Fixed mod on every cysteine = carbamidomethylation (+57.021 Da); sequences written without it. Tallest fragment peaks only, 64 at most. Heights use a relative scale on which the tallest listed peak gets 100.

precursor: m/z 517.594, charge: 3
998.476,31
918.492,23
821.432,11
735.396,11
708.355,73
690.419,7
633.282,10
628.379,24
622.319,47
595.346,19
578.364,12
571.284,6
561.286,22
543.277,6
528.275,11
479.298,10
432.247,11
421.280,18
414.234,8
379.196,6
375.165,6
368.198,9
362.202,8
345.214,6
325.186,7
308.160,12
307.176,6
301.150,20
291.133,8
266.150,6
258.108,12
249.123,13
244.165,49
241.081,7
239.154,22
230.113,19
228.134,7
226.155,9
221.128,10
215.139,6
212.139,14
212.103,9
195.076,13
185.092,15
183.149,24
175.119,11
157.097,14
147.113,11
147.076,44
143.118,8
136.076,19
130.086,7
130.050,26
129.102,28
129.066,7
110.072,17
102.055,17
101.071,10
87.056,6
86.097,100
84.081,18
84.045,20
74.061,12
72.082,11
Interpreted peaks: 147.113 (y1 +K), 74.061 (y1++), 244.165 (y2 +P), 345.214 (y3 +T), 432.247 (y4 +S), 561.286 (y5 +E), 708.355 (y6 +F), 821.432 (y7 +L), 918.492 (y8 +P), 633.282 (b6), 129.102 (y1-H2O), 130.086 (y1-NH3), 226.155 (y2-H2O), 414.234 (y4-H2O), 543.277 (y5-H2O), 147.076 (a2), 325.186 (int. NPL), 84.045 (Imm-E-H2O), 84.081 (Imm-K-NH3), 86.097 (Imm-L/I), 87.056 (Imm-N), 102.055 (Imm-E)
First choice: SSESKNPLFESTPK 0.99
Monoisotopic mass: 1549.7624 Da; Backbone bonds with an ion: 8 of 13; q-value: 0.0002; Source protein: Large ribosomal subunit protein eL8B (RPL8B, Q5ANA1); Location: 20-33; Observed mass: 1549.760 Da; Order not fixed by the main ion series: S1-N6

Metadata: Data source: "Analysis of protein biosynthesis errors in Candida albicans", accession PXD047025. Material from Candida albicans was analysed. Experimental condition: strain: T0; genotype: wild type; material: cells; medium: YPD; time: exponential phase (OD 1.0-1.5). The digestion used trypsin. Run on Q Exactive.